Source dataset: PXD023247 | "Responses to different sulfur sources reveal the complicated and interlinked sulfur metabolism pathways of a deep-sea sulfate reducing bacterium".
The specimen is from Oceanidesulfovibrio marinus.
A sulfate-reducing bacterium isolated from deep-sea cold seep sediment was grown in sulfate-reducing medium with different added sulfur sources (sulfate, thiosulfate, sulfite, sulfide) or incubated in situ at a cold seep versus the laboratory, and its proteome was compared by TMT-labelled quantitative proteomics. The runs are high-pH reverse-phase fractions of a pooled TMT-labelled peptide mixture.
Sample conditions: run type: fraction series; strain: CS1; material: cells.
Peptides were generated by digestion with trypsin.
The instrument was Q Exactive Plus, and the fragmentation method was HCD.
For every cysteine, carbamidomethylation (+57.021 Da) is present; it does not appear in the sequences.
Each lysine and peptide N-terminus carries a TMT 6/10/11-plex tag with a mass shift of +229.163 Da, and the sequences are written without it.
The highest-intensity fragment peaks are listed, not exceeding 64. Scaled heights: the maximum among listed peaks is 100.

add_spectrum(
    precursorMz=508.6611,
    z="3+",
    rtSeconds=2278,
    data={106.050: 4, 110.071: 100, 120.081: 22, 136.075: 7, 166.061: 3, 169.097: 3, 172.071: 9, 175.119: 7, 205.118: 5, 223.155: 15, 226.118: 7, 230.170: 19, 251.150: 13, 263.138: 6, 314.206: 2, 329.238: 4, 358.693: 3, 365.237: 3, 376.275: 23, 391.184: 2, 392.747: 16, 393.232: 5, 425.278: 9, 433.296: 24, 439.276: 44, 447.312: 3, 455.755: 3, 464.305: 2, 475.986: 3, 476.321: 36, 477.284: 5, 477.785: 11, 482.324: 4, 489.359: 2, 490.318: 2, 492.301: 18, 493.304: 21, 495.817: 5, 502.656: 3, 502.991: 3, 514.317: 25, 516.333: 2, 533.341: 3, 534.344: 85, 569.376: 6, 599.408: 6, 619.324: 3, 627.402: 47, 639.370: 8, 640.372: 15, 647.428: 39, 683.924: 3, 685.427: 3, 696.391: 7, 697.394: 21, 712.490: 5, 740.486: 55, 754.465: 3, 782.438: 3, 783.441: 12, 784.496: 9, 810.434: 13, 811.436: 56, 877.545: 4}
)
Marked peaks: 376.275 y1 +K, 433.296 y2 +G, 534.344 y3 +T, 647.428 y4 +I, 392.747 y5++ +H, 329.238 b1 +V, 514.317 b3 +GQ, 627.402 b4 +L, 740.486 b5 +I, 877.545 b6 +H, 439.276 b6++, 495.817 b7++ +I, 516.333 y3-H2O, 599.408 a4, 712.490 a5, 502.656 prec-H2O+++, 223.155 internal-IH-CO, 251.150 internal-IH, 110.071 Imm-H, 230.170 whole tag, 502.991 prec-H2O+++ M+1
Proposed peptides:
1. VGQLIHITGK: 0.99
PTMs: only the fixed ones; Share of listed intensity explained: 59%; Bonds covered: 8 of 9; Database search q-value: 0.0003; From protein: Elongation factor G (fusA, A0A6P1ZPD8); Organism: Oceanidesulfovibrio marinus; Observed mass: 1522.961 Da; Residues whose order the peaks leave open: G2-Q3